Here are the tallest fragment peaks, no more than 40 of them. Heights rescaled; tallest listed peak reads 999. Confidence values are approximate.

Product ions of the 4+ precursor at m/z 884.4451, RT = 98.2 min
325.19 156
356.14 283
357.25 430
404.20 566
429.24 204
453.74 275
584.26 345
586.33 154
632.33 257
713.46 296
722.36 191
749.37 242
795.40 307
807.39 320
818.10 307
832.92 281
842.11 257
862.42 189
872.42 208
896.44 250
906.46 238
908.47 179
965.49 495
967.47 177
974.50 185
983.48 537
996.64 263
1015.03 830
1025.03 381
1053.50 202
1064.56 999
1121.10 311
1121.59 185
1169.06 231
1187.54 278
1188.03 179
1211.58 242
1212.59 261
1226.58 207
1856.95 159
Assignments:
m/z 632.33: y5
m/z 722.36: b12++
m/z 795.40: y6
m/z 896.44: y7
m/z 983.48: y8
m/z 1211.58: y10
m/z 1212.59: b10-H2O
Best candidate: ILNDVQDRFEVNVAELPEEIDISTYIEQSR, 0.60
Observed mass: 3533.751 Da

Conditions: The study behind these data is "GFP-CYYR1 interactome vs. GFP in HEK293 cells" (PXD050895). Taxon: Homo sapiens. Sample details: strain: HEK293; material: cell lysate; extract: GFP-Trap affinity pull-down. Digest: trypsin. Mass spectrometer: Q Exactive HF-X. Fragmentation method: HCD.